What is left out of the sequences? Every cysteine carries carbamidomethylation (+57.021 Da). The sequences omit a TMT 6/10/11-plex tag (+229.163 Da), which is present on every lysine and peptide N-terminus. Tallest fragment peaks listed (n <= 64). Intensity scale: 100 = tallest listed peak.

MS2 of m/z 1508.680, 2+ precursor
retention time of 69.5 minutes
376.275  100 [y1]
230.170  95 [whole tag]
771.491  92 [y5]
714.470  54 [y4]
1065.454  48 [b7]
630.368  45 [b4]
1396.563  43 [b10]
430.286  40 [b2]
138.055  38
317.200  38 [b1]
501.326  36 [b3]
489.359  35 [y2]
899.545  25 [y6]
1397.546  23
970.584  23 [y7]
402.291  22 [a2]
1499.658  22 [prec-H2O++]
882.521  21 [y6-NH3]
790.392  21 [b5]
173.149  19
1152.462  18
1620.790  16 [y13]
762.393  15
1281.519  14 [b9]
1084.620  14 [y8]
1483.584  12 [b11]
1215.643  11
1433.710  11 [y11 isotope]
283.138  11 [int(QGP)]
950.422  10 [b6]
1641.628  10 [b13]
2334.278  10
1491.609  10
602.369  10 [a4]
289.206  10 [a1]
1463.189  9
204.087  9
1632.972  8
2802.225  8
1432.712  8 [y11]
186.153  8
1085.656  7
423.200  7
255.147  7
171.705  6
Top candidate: SLAECCDSEDSTGCMNAQGPQLK
Posterior probability: 0.99
PTMs: only the fixed ones | Elemental formula: C114[13C]8H200N32[15N]2O46S4 | Explained intensity: 81% | Bond coverage: 19 of 22 | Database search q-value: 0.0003 | Neutral mass: 3015.345 Da | Stretches of unproven order: S8-E9, C14-M15, P20-Q21

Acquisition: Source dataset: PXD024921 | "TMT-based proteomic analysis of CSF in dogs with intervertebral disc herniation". The sample derives from Canis lupus familiaris. Digestion enzyme: trypsin. The measurements were made on Q Exactive Plus.